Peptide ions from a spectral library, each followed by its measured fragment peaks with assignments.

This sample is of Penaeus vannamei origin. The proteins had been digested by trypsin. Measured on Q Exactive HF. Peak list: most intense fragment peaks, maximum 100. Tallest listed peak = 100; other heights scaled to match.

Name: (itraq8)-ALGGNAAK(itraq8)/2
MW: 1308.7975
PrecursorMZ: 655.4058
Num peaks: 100
110.072 9
112.087 3
130.087 3
136.076 3
139.086 4
141.093 17
143.101 32
143.110 13
145.100 42
145.110 17
147.110 12
149.117 3
157.097 4
158.080 3
158.094 3
158.108 4
159.103 10
160.087 3
161.110 10
163.098 3
163.111 23
175.119 11
187.126 3
188.111 10
188.152 4
200.179 4
201.182 100
203.184 15
205.190 5
219.116 5
219.141 4
219.192 76
221.194 12
223.201 5
226.119 7
233.132 5
253.079 4
260.127 4
304.170 4
304.229 8
305.210 24 tag ion
317.171 4
321.202 7
323.218 19
335.182 4
348.253 7 a1
357.159 3
362.229 4
371.739 3
375.246 5
376.247 99 b1
394.730 6
404.276 4
405.274 3
431.198 5
451.315 40 y1
461.339 12 a2
489.332 30 b2
520.296 3
522.353 16 y2
546.357 14 b3
551.314 8
570.277 6
585.284 4
586.267 4
593.391 7 y3
603.376 6 b4
630.355 6
637.352 4
638.359 6
646.388 5 prec-H2O^2+
646.895 11 prec-NH3^2+
699.351 3
707.436 4 y4
716.386 4
717.420 17 b5
718.413 7
760.460 5 a6
764.451 9 y5
787.427 6
788.457 19 b6
792.451 3
821.477 26 y6
831.472 5
859.491 20 b7
876.516 7
877.508 6
934.559 23 y7
987.594 4
988.572 7
1004.594 9
1005.600 82
1090.611 3
1091.617 27
1147.691 4
1149.696 13
1165.704 9
1166.692 7
1167.696 23
1169.689 3
Assignment confidence: confident, 99%

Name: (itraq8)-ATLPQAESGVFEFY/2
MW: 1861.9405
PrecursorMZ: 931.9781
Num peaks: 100
102.055 6 Imm-E
103.055 3
110.072 6
129.103 3
133.043 4
136.076 16 Imm-Y
139.087 3
143.101 7
145.099 10
145.110 3
157.097 5
158.081 3
159.092 4
159.114 4
163.111 4
165.055 4
182.081 23 y1
201.087 7
201.182 15
203.184 4
212.103 4
213.087 3
219.192 13
221.193 3
226.118 16 SGV-H2O internal
231.113 7
244.094 5
244.128 5 SGV internal
246.126 3
247.144 4
249.123 25
253.079 14
256.092 4
270.108 5
272.172 5
277.118 53
297.156 13 PQA internal
304.165 3 GVF internal
305.209 9 tag ion
325.149 3
325.187 7
327.129 5
329.149 36 y2
352.733 3
355.161 3
368.157 3
376.247 28 b1
398.207 3
408.248 15
409.171 3
418.293 4
424.187 5 FEF internal
424.256 4
426.198 20 PQAE internal
433.261 5
443.767 36
451.315 7
459.284 14 b2-H2O
477.296 30 b2
495.219 5
499.807 3
502.226 3
508.287 22
520.237 5
542.799 11
546.351 7
549.347 3
552.227 4
552.325 6
562.387 10 a3
571.309 20
572.372 21 b3-H2O
580.312 3
589.379 6
590.380 100 b3
606.845 3
613.871 3
641.326 5
669.313 4
671.382 12
736.903 5
772.430 7
815.492 27 b5
816.520 5
836.942 26
886.527 16 b6
891.492 3
893.483 9
935.004 7
935.494 8
945.428 5
969.518 4
978.519 3
1015.568 15 b7
1024.525 3
1102.601 5 b8
1141.611 6 b9-H2O
1159.625 26 b9
1230.708 5
1258.694 15 b10
Assignment confidence: confident, 99%

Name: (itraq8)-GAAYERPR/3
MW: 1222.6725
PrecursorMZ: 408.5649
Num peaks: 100
101.071 6
110.072 85
112.087 26 Imm-R-NH3
132.069 9
133.043 6
136.076 85 Imm-Y
136.087 11
139.086 46
141.093 42
143.099 25
145.099 37
145.111 11
146.072 8
147.110 31
149.116 38
153.108 100
156.077 22
157.097 27
158.080 45
159.104 57
160.088 61
161.110 30
162.094 10
163.097 22
163.111 56
175.119 76 y1
177.114 10
181.637 11
185.116 7
188.151 6
189.091 13
190.090 7
190.126 17
201.183 52
203.151 7
203.183 37
205.191 23
207.113 13
214.640 28 y3^2+
219.194 37
219.832 10
219.855 11
221.194 41
223.201 26
251.678 7
255.144 16 y2-NH3
272.172 37 y2
284.644 9
295.193 6
305.208 46
315.218 6
316.206 9
318.176 6
321.197 7
323.218 60
338.228 8
355.186 11
360.692 8 y5^2+
362.229 66 b1
365.244 28
369.248 7
373.740 8
376.246 13
387.204 7 y6-H2O^2+
396.210 8 y6^2+
404.272 6
405.275 24 a2
411.246 15 y3-NH3
432.270 8
433.269 69 b2
434.263 7
435.244 7
444.277 8
451.317 28
460.239 22
476.313 8 a3
476.755 6 b6^2+
497.275 7
503.250 19
504.308 45 b3
510.324 9
523.270 8
532.289 14
532.788 14
534.291 14
540.289 48 y4-NH3
557.312 7 y4
626.373 9
657.440 6
667.372 9 b4
668.408 7
669.406 8
671.410 8
673.413 6
703.350 30 y5-NH3
763.371 8
774.388 11 y6-NH3
877.460 7
902.443 8
919.473 16
Assignment confidence: confident, 99%

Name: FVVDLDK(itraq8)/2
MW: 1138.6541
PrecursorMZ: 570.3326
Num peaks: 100
101.071 5
102.055 9
104.053 4
110.072 28
129.102 5
130.065 7
136.076 18
139.086 6
141.093 20
143.101 9
143.110 4
145.099 15
145.110 6
147.110 21
149.116 5
153.107 13
155.081 3
156.077 3
157.097 6
158.080 4
158.093 3
159.076 3
159.092 14
159.104 9
160.087 8
161.111 8
162.094 5
163.111 8
169.097 5
171.075 4
171.149 12
175.119 19
179.121 4
186.089 3
187.089 4
187.108 5
188.111 6
189.088 3
199.144 6
201.124 8
201.183 34
203.184 24
205.190 6
215.103 9
219.149 100 a2
219.192 35
219.564 3
221.194 19
223.202 7
229.118 6
231.113 6
247.144 59 b2
253.079 31
255.145 5
288.203 6
305.208 24
314.171 4 VVD internal
323.217 10
348.159 5
362.232 5
363.550 3
374.227 3
376.186 3
387.200 3
387.269 4
388.283 3
404.275 8
418.293 9
427.766 3
434.249 6
440.277 10
441.759 4
450.313 4
451.316 67 y1
452.325 9
461.238 6 b4
468.270 19
486.288 9
491.270 13
508.340 4
548.331 5 y2-H2O
551.276 5
564.401 3
565.345 4
566.345 31 y2
589.329 3
590.332 3
597.312 10
604.326 3
673.433 4
679.428 17 y3
688.363 7
701.408 11
711.356 16
712.347 5
759.377 4
776.452 3 y4-H2O
777.392 4
794.455 24 y4
893.524 19 y5
Assignment confidence: confident, 98%

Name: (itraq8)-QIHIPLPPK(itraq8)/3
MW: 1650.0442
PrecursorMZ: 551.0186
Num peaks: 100
102.055 4
104.053 4
110.071 100 Imm-H
129.102 3
130.065 9
136.076 14
139.087 5
141.093 17
143.099 17
145.099 22
145.110 9
147.110 17
149.116 5
153.107 10
156.076 6
157.097 6
158.081 5
159.092 17
159.104 8
160.088 9
161.110 7
163.098 6
163.111 13
175.119 22
183.149 20 IP-CO internal
188.147 5
201.182 41
203.184 20
205.190 9
207.124 17
211.144 12 IP internal
215.120 5
219.193 46
221.194 26
223.156 8 IH-CO internal
223.201 11
233.132 4
235.119 12
251.150 5 IH internal
253.080 4
274.187 4
274.687 25 y2^2+
298.158 6
305.208 27
322.236 3
322.713 6
323.214 86 y3^2+
327.676 6
328.212 32
334.180 5
341.705 6
342.209 83 b3^2+
359.203 4
376.247 17
377.150 9
384.754 5
388.284 4
395.274 31
398.751 17 b4^2+
404.277 10
405.275 4 a1
418.294 8
419.247 9
420.243 4
430.740 24
433.268 42 b1
444.236 4
444.737 32
447.278 8 b5^2+
450.315 5
451.315 78 y1
461.297 5
499.817 4
501.281 4
507.286 28
508.259 7
518.356 8 a2
534.352 5
546.353 56 b2
548.368 40 y2
562.350 3
564.397 8
565.360 5
585.374 7
626.363 7
644.418 4
645.422 55 y3
651.431 26
654.356 53
655.368 11
683.412 39 b3
700.403 5
751.408 8
764.521 9
768.504 4 a4
796.494 12 b4
815.434 4
855.556 9 y5
888.473 4
916.476 5
Assignment confidence: confident, 99%